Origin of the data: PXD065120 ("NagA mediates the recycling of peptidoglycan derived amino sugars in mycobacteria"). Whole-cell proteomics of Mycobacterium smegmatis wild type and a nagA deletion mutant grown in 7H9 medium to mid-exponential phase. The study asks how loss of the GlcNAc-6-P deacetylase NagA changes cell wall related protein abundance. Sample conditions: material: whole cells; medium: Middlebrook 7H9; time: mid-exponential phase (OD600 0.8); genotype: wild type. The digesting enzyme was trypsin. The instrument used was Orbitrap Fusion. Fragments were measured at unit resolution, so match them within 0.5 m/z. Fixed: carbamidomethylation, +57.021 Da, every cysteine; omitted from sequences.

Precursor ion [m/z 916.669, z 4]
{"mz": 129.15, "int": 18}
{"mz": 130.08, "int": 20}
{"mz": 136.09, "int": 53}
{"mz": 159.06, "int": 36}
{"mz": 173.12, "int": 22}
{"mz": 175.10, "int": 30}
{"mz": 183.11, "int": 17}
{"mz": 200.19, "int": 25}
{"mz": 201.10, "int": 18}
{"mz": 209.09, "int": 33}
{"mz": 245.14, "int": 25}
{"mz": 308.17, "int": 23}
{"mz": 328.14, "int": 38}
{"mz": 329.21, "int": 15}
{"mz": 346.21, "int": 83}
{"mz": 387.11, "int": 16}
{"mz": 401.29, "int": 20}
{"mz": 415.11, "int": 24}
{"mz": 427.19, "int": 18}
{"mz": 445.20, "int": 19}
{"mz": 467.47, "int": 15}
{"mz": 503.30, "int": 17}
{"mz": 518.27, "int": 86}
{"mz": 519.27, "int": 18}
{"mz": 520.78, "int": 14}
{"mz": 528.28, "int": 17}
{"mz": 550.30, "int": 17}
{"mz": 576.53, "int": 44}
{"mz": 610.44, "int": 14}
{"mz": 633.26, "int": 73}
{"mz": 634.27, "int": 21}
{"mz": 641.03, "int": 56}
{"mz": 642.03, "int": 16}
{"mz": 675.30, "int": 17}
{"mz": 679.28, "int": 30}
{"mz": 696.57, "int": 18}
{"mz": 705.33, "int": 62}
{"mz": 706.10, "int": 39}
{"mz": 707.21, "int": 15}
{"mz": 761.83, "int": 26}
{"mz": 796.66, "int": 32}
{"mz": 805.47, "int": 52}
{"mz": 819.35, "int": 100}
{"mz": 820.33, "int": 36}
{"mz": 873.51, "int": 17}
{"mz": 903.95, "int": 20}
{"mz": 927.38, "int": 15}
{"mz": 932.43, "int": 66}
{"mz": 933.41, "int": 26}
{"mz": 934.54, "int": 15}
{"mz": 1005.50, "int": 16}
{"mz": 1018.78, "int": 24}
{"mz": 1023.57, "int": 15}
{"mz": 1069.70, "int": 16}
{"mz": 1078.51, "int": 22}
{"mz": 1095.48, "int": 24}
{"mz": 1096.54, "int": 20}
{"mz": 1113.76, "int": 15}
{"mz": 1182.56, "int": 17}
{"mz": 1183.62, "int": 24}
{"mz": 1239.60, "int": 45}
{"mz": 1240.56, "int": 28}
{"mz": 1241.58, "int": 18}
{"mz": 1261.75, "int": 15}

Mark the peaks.
175.10 y1 +R; 346.21 y3 +GN; 518.27 y5 +GD; 633.26 y6 +D; 819.35 y7 +W; 932.43 y8 +L; 1095.48 y9 +Y; 1182.56 y10 +S; 1239.60 y11 +G; 209.09 b2 +AH; 308.17 b3 +V; 679.28 b6 +FHS; 1023.57 b9 +WSA; 576.53 b10²⁺ +Q; 641.03 b11²⁺ +E; 705.33 b12²⁺ +E; 761.83 b13²⁺ +I; 805.47 b14²⁺ +S; 927.38 b16²⁺ +PM[Oxidation]; 1113.76 b20²⁺; 328.14 y3-H2O; 1183.62 y22-H2O²⁺; 1005.50 b9-H2O; 136.09 Y immonium; 159.06 W immonium; 519.27 y5 M+1; 634.27 y6 M+1; 820.33 y7 M+1; 933.41 y8 M+1; 1096.54 y9 M+1; 1240.56 y11 M+1

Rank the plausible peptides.
AHVFHSWSAQEEISPM[Oxidation]TVTAAQGSYLWDGDGNR
Match probability: 99%
Could also be: none in contention